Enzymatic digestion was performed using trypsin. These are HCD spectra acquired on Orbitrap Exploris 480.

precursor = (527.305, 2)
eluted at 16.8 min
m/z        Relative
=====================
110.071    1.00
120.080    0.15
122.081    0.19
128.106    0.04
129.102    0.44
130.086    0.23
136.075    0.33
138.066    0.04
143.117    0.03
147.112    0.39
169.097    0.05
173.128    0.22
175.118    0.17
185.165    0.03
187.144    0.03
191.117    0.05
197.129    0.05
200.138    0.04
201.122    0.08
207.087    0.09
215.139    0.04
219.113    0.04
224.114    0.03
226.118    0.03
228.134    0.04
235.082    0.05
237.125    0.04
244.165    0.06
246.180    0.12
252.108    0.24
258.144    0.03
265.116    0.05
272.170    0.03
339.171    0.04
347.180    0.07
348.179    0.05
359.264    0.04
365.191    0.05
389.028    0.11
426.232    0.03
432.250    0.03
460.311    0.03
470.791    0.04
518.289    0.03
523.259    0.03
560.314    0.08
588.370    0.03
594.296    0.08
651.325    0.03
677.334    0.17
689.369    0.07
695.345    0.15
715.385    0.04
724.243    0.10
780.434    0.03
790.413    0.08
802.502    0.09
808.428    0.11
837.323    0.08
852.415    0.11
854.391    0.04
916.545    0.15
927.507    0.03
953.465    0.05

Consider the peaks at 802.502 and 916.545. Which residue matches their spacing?
Difference 114.043, in line with asparagine (N) (residue mass 114.043).

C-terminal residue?
Lysine, K.

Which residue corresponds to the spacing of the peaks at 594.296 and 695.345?
The gap equals 101.049 and corresponds to threonine (T), which has a residue mass of 101.048.

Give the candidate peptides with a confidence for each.
HNLTGATLVK
Confidence in the match: 99%

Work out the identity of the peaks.
110.071 -> Imm-H, 129.102 -> y1-H2O, 130.086 -> y1-NH3, 147.112 -> y1, 187.144 -> int(LT-CO), 197.129 -> int(LT-H2O), 200.138 -> int(NL-CO), 215.139 -> int(LT), 224.114 -> a2, 228.134 -> int(NL), 235.082 -> b2-NH3, 246.180 -> y2, 252.108 -> b2, 339.171 -> b7-H2O++, 347.180 -> b3-H2O, 348.179 -> b7++, 359.264 -> y3, 365.191 -> b3, 460.311 -> y4, 523.259 -> b5, 588.370 -> y6, 594.296 -> b6, 677.334 -> b7-H2O, 695.345 -> b7, 780.434 -> a8, 790.413 -> b8-H2O, 802.502 -> y8, 808.428 -> b8, 916.545 -> y9

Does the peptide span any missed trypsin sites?
None were missed.

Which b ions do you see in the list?
b2, b3, b5, b6, b7 and b8.

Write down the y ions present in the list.
y1, y2, y3, y4, y6, y8 and y9.

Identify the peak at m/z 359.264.
mz=359.264; ion=y3; description=the last 3 residues (LVK), charge 1+